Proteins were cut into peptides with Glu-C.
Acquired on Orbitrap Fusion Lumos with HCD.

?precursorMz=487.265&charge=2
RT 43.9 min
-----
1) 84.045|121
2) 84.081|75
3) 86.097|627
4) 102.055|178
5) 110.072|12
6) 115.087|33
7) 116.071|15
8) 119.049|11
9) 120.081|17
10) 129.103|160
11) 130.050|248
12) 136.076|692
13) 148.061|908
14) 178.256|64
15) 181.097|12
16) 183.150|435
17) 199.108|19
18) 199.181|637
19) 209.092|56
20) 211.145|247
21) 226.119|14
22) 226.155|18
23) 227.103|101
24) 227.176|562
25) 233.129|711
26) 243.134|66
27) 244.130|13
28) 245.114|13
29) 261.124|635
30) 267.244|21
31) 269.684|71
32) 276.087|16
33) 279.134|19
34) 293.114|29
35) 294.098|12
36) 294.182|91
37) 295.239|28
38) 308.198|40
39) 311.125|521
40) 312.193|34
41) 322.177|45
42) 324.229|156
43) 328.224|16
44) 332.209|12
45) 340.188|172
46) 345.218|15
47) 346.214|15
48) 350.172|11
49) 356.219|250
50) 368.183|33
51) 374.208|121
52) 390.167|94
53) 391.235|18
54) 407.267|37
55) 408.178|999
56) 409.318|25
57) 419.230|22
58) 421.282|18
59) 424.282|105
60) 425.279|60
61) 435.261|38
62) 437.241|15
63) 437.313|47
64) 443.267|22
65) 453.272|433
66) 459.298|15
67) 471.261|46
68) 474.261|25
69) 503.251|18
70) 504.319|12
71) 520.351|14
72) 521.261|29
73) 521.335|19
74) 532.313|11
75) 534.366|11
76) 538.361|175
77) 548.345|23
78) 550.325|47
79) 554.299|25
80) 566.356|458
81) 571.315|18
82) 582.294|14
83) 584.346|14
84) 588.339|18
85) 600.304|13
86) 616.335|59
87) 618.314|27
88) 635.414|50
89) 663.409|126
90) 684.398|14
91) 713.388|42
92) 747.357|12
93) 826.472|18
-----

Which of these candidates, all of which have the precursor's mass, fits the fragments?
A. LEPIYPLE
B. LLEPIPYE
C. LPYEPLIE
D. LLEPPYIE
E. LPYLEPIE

B - LLEPIPYE. Matched b and y ions by option: 8 for A, 12 for B, 7 for C, 10 for D and 6 for E.

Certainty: 99%
Fragment annotation: 408.18 is y3, 148.06 is y1, 233.13 is int(PY-CO), 136.08 is immonium Y, 199.18 is a2, 261.12 is int(PY), 86.10 is immonium L/I, 227.18 is b2, 311.13 is y2, 566.36 is b5, 183.15 is int(PI-CO), 453.27 is b4, 356.22 is b3, 130.05 is y1-H2O, 211.15 is int(PI), 102.06 is immonium E, 538.36 is a5, 340.19 is int(LEP), 663.41 is b6, 84.05 is immonium E-H2O, 374.21 is int(IPY), 227.10 is int(EP), 390.17 is y3-H2O, 243.13 is int(LE), 425.28 is a4, 209.09 is int(EP-H2O), 635.41 is a6, 471.26 is int(PIPY), 322.18 is int(LEP-H2O), 308.20 is int(PIP), 435.26 is b4-H2O, 521.26 is y4, 293.11 is y2-H2O, 618.31 is y5, 548.35 is b5-H2O, 199.11 is int(EP-CO), 503.25 is y4-H2O, 826.47 is b7, 328.22 is a3, 437.24 is int(EPIP), 600.30 is y5-H2O, 747.36 is y6